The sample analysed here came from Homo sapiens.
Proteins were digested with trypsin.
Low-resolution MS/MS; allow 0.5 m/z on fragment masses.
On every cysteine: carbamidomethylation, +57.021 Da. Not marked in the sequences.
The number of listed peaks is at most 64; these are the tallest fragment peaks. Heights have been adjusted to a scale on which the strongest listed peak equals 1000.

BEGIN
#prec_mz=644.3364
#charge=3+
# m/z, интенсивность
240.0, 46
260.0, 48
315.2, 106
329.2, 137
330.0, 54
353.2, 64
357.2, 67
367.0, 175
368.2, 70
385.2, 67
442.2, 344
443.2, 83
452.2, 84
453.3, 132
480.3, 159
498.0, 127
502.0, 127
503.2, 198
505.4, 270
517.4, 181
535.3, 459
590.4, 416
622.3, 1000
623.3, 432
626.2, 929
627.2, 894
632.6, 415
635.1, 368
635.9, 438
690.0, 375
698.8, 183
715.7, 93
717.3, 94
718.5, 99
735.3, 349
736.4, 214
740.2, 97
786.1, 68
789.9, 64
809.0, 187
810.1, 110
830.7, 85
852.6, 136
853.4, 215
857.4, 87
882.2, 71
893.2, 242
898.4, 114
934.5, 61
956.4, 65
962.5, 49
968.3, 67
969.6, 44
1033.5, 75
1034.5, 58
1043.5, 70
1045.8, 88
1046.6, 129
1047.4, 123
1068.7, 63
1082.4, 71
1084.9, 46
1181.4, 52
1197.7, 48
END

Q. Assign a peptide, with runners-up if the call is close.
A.
1. VKPQPPLSDAYLSGM[Dioxidation]PAK - fairly high, 85%

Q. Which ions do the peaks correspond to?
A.
315.2 y3
453.3 b4
517.4 b10++
535.3 y5
622.3 y6
623.3 y6 M+1
690.0 b13-H2O++
698.8 b13++
717.3 y7-H2O
735.3 y7
736.4 y7 M+1
740.2 y14++
809.0 b15++
852.6 y16++
857.4 b16++
893.2 b17++
898.4 y8
962.5 b9
1033.5 b10
1034.5 b10 M+1